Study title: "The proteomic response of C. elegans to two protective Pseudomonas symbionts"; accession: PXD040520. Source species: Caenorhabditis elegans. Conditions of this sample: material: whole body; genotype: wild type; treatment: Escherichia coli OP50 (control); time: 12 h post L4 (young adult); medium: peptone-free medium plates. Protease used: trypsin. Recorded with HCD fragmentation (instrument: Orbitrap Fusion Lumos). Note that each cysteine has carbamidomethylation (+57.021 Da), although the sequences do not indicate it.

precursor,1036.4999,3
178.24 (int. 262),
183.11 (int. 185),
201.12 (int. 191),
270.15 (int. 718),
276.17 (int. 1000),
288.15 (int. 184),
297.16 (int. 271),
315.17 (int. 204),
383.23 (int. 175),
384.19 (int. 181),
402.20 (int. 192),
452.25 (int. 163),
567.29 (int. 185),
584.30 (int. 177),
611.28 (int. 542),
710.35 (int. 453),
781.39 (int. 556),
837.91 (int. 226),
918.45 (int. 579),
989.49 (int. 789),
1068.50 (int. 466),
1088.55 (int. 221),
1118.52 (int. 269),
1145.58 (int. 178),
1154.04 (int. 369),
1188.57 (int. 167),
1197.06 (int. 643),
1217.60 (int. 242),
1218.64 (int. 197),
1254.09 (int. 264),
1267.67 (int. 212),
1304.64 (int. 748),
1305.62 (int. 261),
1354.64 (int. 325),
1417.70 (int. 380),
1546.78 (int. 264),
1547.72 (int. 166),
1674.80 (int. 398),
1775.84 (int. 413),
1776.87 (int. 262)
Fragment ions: y2+ +TR 276.17, y5+ +GYD 611.28, y6+ +V 710.35, y7+ +A 781.39, y8+ +H 918.45, y9+ +A 989.49, y10+ +V 1088.55, y11+ +E 1217.60, y12+ +S 1304.64, y13+ +I 1417.70, y14+ +E 1546.78, y16+ +GA 1674.80, y16++ 837.91, y17+ +T 1775.84, y20++ +CEA 1068.50, y23++ +SAV 1197.06, b2+ +IS 201.12, b3+ +S 288.15, b2-H2O+ 183.11, b3-H2O+ 270.15, b4-H2O+ 383.23, b6-H2O+ 584.30, int(SIN-H2O) 297.16, int(SIN) 315.17, int(SSIN) 402.20
Possible peptides: {"ISSINSISAVCEATGAEISEVAHAVGYDTR": "99%"}
Molecular formula: C130H211N37O49S | Calculated mass: 3106.4877 Da | Precursor error: -3.2 ppm | Share of listed intensity explained: 75% | Cleavages seen: 17 of 29 | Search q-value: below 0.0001 | Protein: UDP-glucose 6-dehydrogenase (sqv-4, Q19905) | Organism: Caenorhabditis elegans | Observed mass: 3106.478 Da | Stretches of unproven order: I1-S2, I4-I7, S8-V10, C11-A13, G15-A16, G26-D28, T29-R30